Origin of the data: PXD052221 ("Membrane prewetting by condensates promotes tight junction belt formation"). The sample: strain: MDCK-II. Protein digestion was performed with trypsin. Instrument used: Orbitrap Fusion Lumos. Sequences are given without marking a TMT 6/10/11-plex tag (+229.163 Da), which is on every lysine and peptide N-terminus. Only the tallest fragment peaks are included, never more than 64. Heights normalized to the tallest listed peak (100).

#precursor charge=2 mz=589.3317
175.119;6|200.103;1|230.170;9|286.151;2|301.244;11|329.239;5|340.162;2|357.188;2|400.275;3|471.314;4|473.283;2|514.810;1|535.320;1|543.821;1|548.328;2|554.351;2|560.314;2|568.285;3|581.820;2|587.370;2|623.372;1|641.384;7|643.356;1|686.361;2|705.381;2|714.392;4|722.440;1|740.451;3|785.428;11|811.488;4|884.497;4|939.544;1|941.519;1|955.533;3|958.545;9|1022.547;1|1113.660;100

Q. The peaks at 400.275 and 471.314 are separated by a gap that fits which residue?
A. The residue mass of alanine (A) is 71.037, which matches the gap of 71.039.

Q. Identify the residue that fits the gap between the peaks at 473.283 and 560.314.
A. The separation is 87.031, consistent with serine (S) at residue mass 87.032.

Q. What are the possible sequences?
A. VAAM[Oxidation]SVAQR
Assignment confidence: confident
Other possibilities: -

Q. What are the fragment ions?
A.
mz,ion
175.12,y(1)
473.28,y(4)
560.31,y(5)
329.24,b(1)
400.28,b(2)
471.31,b(3)
705.38,b(5)
286.15,y(2)-17
357.19,y(3)-17
643.36,y(6)-64
714.39,y(7)-64
785.43,y(8)-64
554.35,b(4)-64
641.38,b(5)-64
740.45,b(6)-64
811.49,b(7)-64
939.54,b(8)-64
301.24,a(1)
230.17,cleaved tag

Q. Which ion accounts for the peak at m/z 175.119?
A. For m/z 175.119, the assignment is y(1): the last residue (R), charge 1+.